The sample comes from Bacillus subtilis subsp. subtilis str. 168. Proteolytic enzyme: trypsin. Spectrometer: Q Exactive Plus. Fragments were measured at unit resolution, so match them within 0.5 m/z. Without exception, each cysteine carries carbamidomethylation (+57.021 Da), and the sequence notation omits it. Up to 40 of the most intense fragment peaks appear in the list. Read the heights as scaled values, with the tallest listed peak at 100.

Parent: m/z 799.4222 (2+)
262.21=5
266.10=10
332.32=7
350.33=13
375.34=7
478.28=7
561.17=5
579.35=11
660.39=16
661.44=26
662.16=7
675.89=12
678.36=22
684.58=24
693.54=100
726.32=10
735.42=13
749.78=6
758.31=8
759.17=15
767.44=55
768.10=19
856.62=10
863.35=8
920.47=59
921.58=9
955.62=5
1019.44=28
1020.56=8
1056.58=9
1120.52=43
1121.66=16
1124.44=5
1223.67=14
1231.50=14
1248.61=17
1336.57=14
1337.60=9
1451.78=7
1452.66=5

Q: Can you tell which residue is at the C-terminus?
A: Lysine, K.

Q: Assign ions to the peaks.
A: 262.21 [y(2) +DK] | 375.34 [y(3) +I] | 920.47 [y(8)] | 1019.44 [y(9) +V] | 1120.52 [y(10) +T] | 1248.61 [y(11) +Q] | 693.54 [y(12)++ +H] | 350.33 [b(3) +LVH] | 478.28 [b(4) +Q] | 579.35 [b(5) +T] | 678.36 [b(6) +V] | 1124.44 [b(10)] | 1223.67 [b(11) +V] | 1336.57 [b(12) +I] | 1451.78 [b(13) +D] | 726.32 [b(13)++] | 1231.50 [y(11)-NH3] | 684.58 [y(12)-H2O++] | 332.32 [b(3)-H2O] | 660.39 [b(6)-H2O] | 661.44 [b(6)-NH3] | 735.42 [y(6) or b(7)] | 921.58 [y(8) 13C] | 1020.56 [y(9) 13C] | 1121.66 [y(10) 13C] | 1337.60 [b(12) 13C] | 1452.66 [b(13) 13C]

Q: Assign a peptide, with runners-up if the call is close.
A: {"LVHQTVGQM[Oxidation]NVIDK": "very high"}